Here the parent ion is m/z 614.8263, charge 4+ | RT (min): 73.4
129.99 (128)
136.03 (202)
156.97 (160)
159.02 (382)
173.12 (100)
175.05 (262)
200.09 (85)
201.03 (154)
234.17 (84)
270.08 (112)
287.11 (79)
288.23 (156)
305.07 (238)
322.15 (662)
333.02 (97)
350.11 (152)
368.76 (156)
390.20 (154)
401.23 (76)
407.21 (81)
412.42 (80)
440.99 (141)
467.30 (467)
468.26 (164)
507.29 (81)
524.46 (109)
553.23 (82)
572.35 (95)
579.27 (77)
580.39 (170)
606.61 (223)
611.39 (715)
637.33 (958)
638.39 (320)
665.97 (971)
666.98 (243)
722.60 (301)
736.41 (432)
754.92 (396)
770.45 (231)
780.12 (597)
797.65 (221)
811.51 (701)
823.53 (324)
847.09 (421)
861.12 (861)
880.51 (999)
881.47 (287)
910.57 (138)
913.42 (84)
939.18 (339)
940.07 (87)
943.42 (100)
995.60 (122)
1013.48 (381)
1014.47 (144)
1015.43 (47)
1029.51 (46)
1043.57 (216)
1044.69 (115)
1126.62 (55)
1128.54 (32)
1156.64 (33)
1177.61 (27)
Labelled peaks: 175.05: y1 +R | 467.30: y3 +YE | 234.17: y3++ | 580.39: y4 +I | 637.33: y5 +G | 736.41: y6 +V | 368.76: y6++ | 665.97: y11++ | 722.60: y12++ +I | 780.12: y13++ +D | 770.45: b7 | 1013.48: b10 +GAD | 507.29: b10++ | 1126.62: b11 +I | 754.92: b14++ +PRE | 811.51: b15++ +L | 861.12: b16++ +V | 910.57: b17++ +V | 939.18: b18++ +G | 995.60: b19++ +I | 287.11: y2-NH3 | 200.09: a2 | 136.03: immonium Y | 468.26: y3 isotope | 638.39: y5 isotope | 1014.47: b10 isotope
Possible sequences: {"NLRGVDDGADIPRELVVGIYER": "99%"}
Calculated mass: 2455.2819 Da
Backbone bonds with an ion: 11 of 21
Organism: Mus musculus
Observed mass: 2455.276 Da
Residues the ladder does not order: N1-D7, G8-A9, P12-E14, Y20-E21

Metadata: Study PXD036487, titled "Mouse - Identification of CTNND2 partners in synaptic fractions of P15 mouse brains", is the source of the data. The sample comes from Mus musculus. Sample conditions: strain: Swiss; material: brain synaptic membrane fraction; time: postnatal day 15. Protein cleavage by trypsin. Instrument and fragmentation method: Orbitrap Fusion, HCD. Low-resolution MS/MS; allow 0.5 m/z on fragment masses.